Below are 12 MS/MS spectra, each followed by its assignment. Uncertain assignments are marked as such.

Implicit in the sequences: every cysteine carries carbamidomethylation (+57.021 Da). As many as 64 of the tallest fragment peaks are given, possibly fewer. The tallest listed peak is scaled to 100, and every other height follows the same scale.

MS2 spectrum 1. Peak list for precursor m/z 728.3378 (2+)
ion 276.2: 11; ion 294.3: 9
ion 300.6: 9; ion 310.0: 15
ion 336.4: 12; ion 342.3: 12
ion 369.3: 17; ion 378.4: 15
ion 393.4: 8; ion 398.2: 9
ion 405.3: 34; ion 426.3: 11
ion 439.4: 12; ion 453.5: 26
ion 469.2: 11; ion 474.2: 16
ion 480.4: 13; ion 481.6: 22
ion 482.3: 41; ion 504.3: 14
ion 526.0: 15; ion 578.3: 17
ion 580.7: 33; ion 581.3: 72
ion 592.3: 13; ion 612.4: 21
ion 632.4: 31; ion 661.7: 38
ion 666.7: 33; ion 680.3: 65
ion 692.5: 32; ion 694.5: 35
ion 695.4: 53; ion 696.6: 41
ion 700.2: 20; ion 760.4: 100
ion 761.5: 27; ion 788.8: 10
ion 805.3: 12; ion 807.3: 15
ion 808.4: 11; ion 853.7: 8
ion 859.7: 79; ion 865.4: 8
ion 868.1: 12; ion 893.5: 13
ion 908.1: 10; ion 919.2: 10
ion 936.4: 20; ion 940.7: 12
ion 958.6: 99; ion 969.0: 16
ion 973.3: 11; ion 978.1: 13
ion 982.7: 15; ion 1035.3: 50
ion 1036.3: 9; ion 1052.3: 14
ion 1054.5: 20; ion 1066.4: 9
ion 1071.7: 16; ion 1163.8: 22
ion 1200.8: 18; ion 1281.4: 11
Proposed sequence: none found
Observed mass: 1454.661 Da

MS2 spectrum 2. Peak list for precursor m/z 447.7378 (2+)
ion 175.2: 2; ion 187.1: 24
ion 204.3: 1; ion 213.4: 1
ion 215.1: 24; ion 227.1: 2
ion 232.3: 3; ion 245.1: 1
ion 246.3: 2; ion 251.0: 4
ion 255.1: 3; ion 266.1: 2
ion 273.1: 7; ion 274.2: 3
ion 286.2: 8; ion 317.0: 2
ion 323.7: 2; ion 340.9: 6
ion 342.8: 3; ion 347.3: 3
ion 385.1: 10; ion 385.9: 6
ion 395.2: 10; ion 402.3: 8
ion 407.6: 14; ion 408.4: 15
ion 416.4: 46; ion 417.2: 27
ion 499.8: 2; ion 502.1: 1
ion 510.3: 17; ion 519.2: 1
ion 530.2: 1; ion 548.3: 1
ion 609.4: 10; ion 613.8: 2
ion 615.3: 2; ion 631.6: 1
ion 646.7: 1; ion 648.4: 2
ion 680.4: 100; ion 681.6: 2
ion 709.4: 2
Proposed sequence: no peptide assigned
Observed mass: 893.461 Da

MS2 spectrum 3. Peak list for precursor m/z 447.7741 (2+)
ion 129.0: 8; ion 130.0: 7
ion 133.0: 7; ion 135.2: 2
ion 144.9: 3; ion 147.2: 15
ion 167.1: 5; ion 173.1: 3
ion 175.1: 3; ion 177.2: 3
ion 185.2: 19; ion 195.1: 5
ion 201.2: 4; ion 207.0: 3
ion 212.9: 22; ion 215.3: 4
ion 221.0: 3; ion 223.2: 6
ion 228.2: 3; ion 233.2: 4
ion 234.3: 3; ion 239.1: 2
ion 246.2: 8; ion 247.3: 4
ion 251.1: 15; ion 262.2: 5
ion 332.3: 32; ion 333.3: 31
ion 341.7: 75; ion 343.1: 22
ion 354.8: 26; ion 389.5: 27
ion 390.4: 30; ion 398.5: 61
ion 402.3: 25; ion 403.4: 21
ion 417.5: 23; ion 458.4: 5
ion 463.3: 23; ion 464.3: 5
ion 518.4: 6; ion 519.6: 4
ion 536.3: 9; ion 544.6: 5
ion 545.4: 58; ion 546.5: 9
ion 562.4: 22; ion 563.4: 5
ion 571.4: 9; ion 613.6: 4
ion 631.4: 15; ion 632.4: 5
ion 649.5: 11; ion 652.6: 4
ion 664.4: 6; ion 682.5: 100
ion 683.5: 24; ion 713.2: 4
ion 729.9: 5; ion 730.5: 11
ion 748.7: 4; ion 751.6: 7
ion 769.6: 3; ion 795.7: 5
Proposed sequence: KFGKTSVK
Conf.: outside chance
Observed mass: 893.534 Da
Ions assigned: 147.2 y1, 246.2 y2, 649.5 b6, 228.2 y2-H2O, 631.4 b6-H2O, 730.5 b7-H2O, 333.3 y3 or b3, 545.4 b5-NH3 or y5-NH3, 562.4 y5 or b5

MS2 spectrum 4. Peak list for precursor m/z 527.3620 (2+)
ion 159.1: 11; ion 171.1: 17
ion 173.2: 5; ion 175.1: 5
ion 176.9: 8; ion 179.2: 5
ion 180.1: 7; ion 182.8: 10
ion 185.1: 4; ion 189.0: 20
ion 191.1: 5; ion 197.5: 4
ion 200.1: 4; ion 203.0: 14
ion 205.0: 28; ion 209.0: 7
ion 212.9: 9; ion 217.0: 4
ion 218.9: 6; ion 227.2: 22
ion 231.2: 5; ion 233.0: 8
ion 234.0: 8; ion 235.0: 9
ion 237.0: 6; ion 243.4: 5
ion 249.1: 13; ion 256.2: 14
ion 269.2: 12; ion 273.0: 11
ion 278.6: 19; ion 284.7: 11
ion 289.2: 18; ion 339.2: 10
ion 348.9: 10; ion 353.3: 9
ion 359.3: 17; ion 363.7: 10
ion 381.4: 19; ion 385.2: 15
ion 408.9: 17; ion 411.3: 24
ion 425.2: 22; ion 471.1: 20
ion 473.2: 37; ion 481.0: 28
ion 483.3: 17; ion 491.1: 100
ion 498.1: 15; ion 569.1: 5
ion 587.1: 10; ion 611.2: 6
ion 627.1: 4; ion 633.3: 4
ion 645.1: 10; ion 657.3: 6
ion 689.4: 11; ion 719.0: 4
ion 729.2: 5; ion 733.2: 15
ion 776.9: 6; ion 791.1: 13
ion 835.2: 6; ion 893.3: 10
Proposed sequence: no confident match
Observed mass: 1052.709 Da

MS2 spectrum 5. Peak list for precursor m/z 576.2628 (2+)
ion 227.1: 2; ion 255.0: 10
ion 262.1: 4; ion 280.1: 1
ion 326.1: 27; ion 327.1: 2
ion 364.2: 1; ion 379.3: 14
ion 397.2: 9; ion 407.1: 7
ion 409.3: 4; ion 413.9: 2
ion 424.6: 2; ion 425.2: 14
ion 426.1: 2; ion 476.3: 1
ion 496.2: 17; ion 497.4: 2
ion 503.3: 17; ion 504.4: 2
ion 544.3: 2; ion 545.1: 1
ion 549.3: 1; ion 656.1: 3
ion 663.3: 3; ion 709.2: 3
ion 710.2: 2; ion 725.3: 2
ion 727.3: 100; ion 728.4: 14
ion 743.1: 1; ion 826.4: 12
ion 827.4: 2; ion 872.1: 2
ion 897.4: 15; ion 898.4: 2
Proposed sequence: no reliable match
Observed mass: 1150.511 Da

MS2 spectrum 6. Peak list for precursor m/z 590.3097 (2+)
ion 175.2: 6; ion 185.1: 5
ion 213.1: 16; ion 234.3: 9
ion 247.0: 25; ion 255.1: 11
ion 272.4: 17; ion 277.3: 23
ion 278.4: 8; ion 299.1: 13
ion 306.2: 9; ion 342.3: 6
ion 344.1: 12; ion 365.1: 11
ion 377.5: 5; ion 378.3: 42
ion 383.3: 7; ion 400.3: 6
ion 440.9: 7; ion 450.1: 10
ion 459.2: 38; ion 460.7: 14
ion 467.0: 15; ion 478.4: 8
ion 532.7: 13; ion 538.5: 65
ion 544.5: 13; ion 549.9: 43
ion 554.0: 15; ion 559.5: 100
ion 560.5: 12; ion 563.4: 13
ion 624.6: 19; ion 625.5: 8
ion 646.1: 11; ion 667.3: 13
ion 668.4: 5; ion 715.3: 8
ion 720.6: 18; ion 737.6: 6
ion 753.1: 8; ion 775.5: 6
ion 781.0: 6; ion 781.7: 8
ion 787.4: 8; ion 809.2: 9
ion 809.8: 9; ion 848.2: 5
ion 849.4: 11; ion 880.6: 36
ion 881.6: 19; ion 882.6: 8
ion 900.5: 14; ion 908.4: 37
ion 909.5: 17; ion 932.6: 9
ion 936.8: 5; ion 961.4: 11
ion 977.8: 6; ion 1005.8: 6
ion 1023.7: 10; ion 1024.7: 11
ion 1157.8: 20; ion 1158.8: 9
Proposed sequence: FEQTTIERR
Conf.: outside chance
Observed mass: 1178.605 Da
Ions assigned: 175.2 y1, 775.5 y6, 277.3 b2, 720.6 b6, 849.4 b7, 1005.8 b8, 377.5 a3, 478.4 a4, 977.8 a8

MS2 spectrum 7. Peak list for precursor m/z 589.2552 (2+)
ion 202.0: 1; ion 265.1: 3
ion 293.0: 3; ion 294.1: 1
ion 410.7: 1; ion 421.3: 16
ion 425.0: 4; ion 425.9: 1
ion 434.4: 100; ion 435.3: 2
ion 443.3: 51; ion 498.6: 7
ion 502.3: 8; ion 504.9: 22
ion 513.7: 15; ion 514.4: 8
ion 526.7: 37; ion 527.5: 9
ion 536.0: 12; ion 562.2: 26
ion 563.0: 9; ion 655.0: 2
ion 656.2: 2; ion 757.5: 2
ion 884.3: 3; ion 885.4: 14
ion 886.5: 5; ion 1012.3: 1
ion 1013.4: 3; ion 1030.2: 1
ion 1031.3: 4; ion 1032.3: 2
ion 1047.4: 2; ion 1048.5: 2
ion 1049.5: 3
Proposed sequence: not identified
Observed mass: 1176.496 Da

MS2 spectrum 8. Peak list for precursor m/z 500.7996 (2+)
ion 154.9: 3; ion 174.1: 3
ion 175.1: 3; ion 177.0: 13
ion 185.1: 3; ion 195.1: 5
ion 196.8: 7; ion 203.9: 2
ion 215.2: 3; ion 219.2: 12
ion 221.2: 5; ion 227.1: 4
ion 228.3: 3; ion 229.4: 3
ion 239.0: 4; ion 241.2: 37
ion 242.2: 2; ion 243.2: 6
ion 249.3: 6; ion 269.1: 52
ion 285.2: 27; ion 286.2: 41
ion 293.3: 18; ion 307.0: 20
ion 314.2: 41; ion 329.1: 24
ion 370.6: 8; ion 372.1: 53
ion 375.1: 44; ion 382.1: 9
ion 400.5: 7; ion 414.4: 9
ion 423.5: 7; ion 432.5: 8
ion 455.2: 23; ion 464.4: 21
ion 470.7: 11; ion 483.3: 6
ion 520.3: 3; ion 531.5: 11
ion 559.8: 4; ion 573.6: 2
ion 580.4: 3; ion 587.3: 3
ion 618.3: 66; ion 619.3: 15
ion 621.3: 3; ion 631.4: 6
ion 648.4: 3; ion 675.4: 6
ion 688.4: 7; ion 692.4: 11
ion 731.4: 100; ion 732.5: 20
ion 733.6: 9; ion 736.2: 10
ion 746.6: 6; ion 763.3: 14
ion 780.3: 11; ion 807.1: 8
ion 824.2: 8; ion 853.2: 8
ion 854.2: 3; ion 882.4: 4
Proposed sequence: no reliable match
Observed mass: 999.585 Da

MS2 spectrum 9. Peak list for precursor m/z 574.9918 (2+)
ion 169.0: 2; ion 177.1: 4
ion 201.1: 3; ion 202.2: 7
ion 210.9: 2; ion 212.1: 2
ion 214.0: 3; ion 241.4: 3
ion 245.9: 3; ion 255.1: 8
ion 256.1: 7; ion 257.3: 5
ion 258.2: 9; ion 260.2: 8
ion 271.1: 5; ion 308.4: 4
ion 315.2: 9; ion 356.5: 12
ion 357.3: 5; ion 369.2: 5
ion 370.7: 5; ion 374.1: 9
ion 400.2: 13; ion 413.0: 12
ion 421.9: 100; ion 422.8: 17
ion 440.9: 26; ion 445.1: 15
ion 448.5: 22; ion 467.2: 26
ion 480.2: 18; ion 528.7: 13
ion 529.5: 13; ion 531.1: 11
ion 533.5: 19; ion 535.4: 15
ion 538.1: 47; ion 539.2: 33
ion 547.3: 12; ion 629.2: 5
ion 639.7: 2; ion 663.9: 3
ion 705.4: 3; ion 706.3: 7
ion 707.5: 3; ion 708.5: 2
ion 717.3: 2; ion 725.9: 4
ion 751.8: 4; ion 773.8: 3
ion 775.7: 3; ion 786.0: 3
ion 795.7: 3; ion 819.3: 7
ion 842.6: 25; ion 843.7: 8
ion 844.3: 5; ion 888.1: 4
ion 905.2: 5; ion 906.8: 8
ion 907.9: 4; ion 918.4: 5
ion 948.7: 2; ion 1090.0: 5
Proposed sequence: not identified
Observed mass: 1147.969 Da

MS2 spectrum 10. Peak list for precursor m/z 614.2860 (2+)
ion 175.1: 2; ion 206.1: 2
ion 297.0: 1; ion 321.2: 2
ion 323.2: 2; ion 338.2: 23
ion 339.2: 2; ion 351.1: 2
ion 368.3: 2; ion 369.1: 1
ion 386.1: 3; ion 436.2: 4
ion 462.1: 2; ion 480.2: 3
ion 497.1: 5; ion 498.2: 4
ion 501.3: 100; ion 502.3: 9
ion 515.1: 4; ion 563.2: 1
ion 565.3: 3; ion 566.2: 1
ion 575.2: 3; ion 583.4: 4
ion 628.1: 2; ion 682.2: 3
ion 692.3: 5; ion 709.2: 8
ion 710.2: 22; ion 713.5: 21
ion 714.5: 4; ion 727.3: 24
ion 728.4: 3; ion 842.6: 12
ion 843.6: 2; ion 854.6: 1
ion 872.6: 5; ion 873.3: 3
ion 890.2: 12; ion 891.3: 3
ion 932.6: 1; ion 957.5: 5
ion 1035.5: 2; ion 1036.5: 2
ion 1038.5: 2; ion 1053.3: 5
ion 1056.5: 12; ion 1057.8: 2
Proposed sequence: EGDPQVTYYR
Conf.: outside chance
Observed mass: 1226.557 Da
Ions assigned: 338.2 y2, 501.3 y3, 727.3 b7, 890.2 b8, 1053.3 b9, 709.2 b7-H2O, 710.2 b7-NH3, 873.3 b8-NH3, 502.3 y3 M+1, 728.4 b7 M+1, 891.3 b8 M+1

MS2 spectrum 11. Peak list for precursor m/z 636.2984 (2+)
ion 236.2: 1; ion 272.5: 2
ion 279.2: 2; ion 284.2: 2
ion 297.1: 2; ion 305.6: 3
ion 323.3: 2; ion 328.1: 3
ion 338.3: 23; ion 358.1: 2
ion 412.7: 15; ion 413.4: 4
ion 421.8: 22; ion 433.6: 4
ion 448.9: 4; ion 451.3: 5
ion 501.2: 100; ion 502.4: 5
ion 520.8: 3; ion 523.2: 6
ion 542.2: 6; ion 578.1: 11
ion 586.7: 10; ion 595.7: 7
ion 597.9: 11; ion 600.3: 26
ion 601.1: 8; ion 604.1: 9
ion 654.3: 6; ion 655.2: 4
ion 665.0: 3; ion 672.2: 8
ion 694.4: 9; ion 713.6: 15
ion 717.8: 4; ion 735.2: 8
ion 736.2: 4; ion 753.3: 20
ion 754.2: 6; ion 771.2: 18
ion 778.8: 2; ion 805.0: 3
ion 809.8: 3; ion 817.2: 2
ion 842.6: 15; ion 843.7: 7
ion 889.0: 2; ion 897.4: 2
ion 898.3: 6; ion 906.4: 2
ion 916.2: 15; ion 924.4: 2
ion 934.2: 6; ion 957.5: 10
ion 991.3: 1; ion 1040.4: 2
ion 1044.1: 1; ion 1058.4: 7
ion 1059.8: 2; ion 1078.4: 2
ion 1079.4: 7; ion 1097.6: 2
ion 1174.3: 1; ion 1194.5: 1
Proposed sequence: EAFTEDQIYR
Conf.: favoured
Observed mass: 1270.582 Da
Ions assigned: 338.3 y2, 451.3 y3, 694.4 y5, 924.4 y7, 578.1 b5, 1097.6 b9, 1079.4 b9-H2O

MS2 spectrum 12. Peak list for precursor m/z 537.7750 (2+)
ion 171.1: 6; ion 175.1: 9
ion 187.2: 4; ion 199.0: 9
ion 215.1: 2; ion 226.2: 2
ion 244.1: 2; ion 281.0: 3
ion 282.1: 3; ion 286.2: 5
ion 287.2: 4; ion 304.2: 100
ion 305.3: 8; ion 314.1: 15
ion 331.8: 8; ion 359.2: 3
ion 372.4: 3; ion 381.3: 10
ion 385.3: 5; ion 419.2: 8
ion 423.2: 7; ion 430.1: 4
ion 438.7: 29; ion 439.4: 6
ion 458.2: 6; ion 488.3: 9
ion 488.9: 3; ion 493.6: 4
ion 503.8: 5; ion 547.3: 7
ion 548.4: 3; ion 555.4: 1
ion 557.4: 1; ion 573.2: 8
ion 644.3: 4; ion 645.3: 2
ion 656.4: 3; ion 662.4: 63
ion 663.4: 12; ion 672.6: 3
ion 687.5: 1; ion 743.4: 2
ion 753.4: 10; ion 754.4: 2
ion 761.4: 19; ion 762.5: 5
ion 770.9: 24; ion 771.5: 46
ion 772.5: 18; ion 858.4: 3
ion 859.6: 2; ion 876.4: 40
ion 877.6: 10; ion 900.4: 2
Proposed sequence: RRSQQDER
Conf.: favoured
Observed mass: 1073.535 Da
Ions assigned: 175.1 y1, 304.2 y2, 419.2 y3, 547.3 y4, 656.4 b5, 771.5 b6, 286.2 y2-H2O, 753.4 b6-H2O, 743.4 a6, 548.4 y4 M+1, 772.5 b6 M+1

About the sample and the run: In terms of species, the sample is from Bacillus subtilis subsp. subtilis str. 168. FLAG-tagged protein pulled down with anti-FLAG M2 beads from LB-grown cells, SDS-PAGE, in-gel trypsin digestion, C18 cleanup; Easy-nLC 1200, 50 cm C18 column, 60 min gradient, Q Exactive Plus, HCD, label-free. Proteolysis: trypsin. MS/MS acquired on Q Exactive Plus. Fragment m/z values are accurate only to about 0.5.